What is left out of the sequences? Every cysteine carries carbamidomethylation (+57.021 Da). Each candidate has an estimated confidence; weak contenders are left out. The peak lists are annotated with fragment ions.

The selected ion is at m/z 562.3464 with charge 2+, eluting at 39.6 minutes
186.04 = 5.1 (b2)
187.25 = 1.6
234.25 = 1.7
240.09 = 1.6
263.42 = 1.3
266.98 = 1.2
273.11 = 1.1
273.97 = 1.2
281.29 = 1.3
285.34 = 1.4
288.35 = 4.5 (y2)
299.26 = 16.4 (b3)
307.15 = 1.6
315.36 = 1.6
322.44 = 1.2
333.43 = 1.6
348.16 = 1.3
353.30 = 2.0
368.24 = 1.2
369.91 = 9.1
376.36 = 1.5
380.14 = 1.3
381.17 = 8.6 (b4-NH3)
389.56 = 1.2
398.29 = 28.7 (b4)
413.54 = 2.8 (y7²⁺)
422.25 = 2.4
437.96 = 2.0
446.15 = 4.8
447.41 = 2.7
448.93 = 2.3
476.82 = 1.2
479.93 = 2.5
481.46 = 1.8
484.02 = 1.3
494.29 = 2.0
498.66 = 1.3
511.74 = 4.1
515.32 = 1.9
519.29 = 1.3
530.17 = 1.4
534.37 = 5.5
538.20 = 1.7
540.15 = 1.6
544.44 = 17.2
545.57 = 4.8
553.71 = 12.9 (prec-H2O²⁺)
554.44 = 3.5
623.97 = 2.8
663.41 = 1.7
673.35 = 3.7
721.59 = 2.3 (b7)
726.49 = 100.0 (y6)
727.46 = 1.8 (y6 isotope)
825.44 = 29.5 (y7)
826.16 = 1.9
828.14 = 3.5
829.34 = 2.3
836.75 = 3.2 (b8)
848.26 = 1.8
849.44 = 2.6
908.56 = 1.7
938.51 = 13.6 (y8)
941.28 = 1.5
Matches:
1. GQIVPIIDIR	firm, 99%
Mods: none; Molecular formula: C51H90N14O14; Monoisotopic mass: 1122.6761 Da; Intensity explained: 64%; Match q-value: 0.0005; Protein: Chemotaxis protein CheW (cheW_2, A0A136WC44); Taxon: Anaerotignum neopropionicum; Measured neutral mass: 1122.678 Da; Residues whose order the peaks leave open: G1-Q2, P5-I7, I9-R10

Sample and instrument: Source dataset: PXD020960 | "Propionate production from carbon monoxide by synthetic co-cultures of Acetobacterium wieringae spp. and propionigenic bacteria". Species in the dataset: Acetobacterium wieringae and Anaerotignum neopropionicum DSM 3847. Proteolytic enzyme: trypsin. The measurements used LTQ Orbitrap as the mass spectrometer and CID for fragmentation. Fragment masses are of low resolution, good to about 0.5 m/z.